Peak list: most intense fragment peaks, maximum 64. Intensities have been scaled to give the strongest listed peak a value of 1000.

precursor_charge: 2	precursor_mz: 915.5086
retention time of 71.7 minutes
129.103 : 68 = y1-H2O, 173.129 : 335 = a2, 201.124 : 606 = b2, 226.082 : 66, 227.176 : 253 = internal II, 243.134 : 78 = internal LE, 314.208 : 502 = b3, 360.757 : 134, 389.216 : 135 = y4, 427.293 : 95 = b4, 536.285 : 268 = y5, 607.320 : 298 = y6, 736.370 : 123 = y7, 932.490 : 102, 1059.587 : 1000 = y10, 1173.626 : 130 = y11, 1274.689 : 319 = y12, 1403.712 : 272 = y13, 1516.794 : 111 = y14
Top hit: SIILETNPLLEAFGNAK - 99%
Modified residues: none; Chemical formula: C83H136N20O26; Calculated monoisotopic mass: 1828.9935 Da; Explained intensity: 94%; Cleavages seen: 10 of 16; Protein match: Myosin IC heavy chain (myoC, P42522); Protein's organism: Dictyostelium discoideum; Precursor neutral mass: 1829.003 Da; Order taken from the database: S1-I2, P8-L10, G14-K17

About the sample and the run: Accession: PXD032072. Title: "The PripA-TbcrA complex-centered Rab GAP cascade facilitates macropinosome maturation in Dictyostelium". The sample under study is from Dictyostelium discoideum. enzyme=trypsin. Fragmentation by HCD; spectra measured on Q Exactive.